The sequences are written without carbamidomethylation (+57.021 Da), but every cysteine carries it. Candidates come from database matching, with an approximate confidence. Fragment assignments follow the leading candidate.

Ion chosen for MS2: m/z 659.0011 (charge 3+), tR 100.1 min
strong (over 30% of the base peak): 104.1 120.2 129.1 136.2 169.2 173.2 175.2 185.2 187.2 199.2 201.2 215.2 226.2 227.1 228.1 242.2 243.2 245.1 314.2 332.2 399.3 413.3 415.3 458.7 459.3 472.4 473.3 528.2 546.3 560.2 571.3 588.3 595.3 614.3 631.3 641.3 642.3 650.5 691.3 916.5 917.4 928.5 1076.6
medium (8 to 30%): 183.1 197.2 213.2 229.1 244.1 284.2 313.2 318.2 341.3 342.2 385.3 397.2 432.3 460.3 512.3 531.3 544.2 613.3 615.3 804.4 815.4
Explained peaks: 332.2 -> y3, 691.3 -> y6, 916.5 -> y8, 631.3 -> y11^2, 314.2 -> b3, 815.4 -> b8, 928.5 -> b9, 183.1 -> b2-H2O, 173.2 -> a2, 104.1 -> M immonium
Best candidate: LSLGDLDTLMPQDMINAK
ID confidence: fairly confident, 85%
Modifications: none
Elemental formula: C84H143N21O29S2
Monoisotopic mass: 1973.9802 Da
Error: +0.6 ppm
Bonds covered: 7 of 17
Order not fixed by the main ion series: L1-L3, G4-D7, P11-Q12, D13-I15, N16-K18

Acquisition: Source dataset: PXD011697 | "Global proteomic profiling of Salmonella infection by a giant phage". Organism of origin: Salmonella phage SPN3US. Sample conditions: material: cells; medium: M9CA medium with glucose. Enzyme: trypsin. The instrument in this experiment was Orbitrap Fusion Lumos. Fragment masses are of low resolution, good to about 0.5 m/z.